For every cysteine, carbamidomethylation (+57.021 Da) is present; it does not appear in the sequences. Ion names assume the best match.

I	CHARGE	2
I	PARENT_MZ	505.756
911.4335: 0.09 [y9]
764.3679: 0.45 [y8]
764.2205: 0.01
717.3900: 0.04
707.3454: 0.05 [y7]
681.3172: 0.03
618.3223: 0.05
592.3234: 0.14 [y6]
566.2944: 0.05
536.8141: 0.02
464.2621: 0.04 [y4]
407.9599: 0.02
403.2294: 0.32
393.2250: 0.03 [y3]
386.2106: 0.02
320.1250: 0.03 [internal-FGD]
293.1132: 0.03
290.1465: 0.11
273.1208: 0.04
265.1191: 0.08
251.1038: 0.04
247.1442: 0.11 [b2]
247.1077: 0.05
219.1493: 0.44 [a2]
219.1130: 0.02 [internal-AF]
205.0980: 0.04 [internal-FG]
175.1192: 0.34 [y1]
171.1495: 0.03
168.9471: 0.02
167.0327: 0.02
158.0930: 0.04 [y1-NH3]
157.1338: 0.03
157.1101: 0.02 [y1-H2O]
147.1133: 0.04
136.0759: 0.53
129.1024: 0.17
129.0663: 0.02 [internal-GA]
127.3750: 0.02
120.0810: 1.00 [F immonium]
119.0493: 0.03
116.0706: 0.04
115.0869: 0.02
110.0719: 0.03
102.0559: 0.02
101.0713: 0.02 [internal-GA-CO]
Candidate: VFGDGAAAFR [very strong, 99%]
Formula: C46H67N13O13
Intensity explained: 61%
Backbone bonds with an ion: 7 of 9
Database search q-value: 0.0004

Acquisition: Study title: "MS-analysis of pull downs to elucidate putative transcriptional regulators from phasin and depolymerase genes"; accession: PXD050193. The sample is from Cupriavidus necator H16. Conditions of this sample: strain: Re2058/pCB113 (derived from H16); material: promoter pull-down eluate from crude protein extract; medium: mineral salts medium with canola oil and urea; treatment: promoter DNA pull-down. Proteolysis was carried out with trypsin. Acquired on Q Exactive HF. Multiply charged fragments may be listed at their singly charged m/z, since the data were charge-deconvoluted.